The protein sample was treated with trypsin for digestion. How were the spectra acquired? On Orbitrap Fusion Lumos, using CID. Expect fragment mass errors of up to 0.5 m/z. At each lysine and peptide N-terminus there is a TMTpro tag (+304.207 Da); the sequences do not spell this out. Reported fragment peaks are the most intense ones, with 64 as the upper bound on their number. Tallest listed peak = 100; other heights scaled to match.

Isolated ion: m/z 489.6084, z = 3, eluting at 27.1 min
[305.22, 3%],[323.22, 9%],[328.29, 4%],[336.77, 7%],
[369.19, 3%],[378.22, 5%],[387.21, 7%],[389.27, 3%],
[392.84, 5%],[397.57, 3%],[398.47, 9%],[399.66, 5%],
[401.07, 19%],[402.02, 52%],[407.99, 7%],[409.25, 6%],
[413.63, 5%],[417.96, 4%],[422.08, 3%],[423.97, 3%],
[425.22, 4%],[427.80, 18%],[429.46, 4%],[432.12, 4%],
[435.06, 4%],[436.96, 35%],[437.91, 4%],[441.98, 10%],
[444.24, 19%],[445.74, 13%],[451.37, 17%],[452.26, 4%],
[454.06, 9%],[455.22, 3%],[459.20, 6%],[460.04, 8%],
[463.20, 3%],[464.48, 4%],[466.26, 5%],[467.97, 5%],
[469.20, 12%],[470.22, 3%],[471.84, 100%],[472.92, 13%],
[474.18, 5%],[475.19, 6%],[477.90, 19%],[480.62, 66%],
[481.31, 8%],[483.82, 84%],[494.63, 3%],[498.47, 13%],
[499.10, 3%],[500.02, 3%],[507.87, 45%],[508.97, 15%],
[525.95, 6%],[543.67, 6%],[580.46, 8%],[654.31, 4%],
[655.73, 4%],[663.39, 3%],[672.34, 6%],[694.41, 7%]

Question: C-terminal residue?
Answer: That is lysine (K).

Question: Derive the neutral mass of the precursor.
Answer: 1465.803 Da. Working: subtract the proton mass 1.00728 from the m/z, then multiply by 3.

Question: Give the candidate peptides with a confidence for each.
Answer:
- HTETNEK (95%)

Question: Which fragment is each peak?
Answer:
451.37 → y1 +K
580.46 → y2 +E
694.41 → y3 +N
398.47 → y4++ +T
672.34 → b3 +HTE
444.24 → b5++ +TN
483.82 → parent-H2O+++
452.26 → y1 isotope